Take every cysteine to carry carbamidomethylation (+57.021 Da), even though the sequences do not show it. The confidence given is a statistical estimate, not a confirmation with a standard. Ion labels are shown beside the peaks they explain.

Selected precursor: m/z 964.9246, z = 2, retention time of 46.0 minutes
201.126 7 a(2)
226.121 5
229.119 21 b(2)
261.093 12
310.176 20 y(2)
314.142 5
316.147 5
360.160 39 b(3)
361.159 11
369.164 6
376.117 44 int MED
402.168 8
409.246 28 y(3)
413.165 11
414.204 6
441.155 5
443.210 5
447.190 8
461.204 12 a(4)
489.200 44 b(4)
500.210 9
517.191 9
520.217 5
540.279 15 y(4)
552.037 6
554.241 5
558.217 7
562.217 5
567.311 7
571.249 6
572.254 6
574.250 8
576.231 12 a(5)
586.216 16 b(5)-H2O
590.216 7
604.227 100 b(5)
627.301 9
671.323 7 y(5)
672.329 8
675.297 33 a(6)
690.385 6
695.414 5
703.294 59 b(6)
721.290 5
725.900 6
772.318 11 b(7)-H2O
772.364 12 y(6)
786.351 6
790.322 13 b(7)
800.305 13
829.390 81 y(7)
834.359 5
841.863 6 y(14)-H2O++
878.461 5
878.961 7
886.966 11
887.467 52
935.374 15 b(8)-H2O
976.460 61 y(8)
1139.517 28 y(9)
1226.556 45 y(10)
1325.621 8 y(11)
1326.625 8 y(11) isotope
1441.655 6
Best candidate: DLMEDVSYFGTMMVYK - 99%
Mods: none; Formula: C86H129N17O27S3; Monoisotopic mass: 1927.8406 Da; Backbone bonds with an ion: 13 of 15; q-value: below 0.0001; Neutral mass: 1927.835 Da; Order not fixed by the main ion series: D1-L2, Y15-K16

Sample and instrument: This sample is of Flavobacterium sp. F52 origin. Experimental condition: strain: DSM2064 (UW101); material: whole cells; medium: minimal A medium with xyloglucan. The proteins had been digested by trypsin. The spectra were recorded on Orbitrap Fusion.